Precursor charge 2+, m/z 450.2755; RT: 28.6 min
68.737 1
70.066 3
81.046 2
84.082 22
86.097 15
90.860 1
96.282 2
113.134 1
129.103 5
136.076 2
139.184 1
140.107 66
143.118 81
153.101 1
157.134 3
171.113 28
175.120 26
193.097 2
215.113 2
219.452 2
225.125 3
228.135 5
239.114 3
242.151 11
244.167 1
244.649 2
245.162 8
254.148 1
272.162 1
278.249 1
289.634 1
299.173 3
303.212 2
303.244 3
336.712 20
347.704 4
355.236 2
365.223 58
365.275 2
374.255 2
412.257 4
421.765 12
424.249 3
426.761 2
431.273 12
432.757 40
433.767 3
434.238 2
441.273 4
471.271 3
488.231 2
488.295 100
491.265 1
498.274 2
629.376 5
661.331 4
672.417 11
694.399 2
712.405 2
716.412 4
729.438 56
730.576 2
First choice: GLGK(+56.03)GGAKR (prob. 0.90)
Modified residues: propionylation on K4
Precursor error: +1.8 ppm
Intensity explained: 71%
Neutral mass: 898.536 Da
Order not fixed by the main ion series: none
Peak identities: 175.120: y(1); 303.212: y(2); 374.255: y(3); 431.273: y(4); 488.295: y(5); 244.649: y(5)++; 672.417: y(6); 336.712: y(6)++; 729.438: y(7); 365.223: y(7)++; 421.765: y(8)++; 171.113: b(2); 228.135: b(3); 412.257: b(4); 299.173: b(7)++; 471.271: y(5)-NH3; 712.405: y(7)-NH3; 153.101: b(2)-H2O; 143.118: a(2); 441.273: precursor-H2O++; 242.151: internal GK(+56.03); 355.236: internal LGK(+56.03); 84.082: K-NH3 immonium; 86.097: L/I immonium

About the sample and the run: The sample is from Homo sapiens. Sample details: strain: U2OS; material: cells (histone gel bands from total extract). The peptides come from proteins digested with trypsin. Instrument used: Q Exactive HF. Fragmentation used: HCD.